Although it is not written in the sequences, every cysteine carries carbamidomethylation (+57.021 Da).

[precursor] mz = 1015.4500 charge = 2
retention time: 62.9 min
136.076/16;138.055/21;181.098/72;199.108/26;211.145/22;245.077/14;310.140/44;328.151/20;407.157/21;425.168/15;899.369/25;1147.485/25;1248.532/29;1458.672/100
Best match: EDPTEPLTTFSQ(+0.98)FGSCGR, moderate, 80%; else something else, very weak, 20%
Measured neutral mass: 2028.885 Da
What each peak is:
136.076/16 = ?;138.055/21 = ?;181.098/72 = internal PT-H2O;199.108/26 = internal PT;211.145/22 = internal PL;245.077/14 = b2+;310.140/44 = internal PTE-H2O;328.151/20 = internal PTE;407.157/21 = ?;425.168/15 = b4-H2O+;899.369/25 = y8+;1147.485/25 = y10+;1248.532/29 = y11+;1458.672/100 = y13+

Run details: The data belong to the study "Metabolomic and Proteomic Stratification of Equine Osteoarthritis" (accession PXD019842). Taxon: Equus caballus. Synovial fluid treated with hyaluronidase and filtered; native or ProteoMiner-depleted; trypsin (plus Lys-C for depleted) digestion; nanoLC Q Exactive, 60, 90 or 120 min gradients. Conditions of this sample: material: synovial fluid; extract: ProteoMiner depleted. The enzyme used for digestion was trypsin. Tandem mass spectra were obtained on Q Exactive.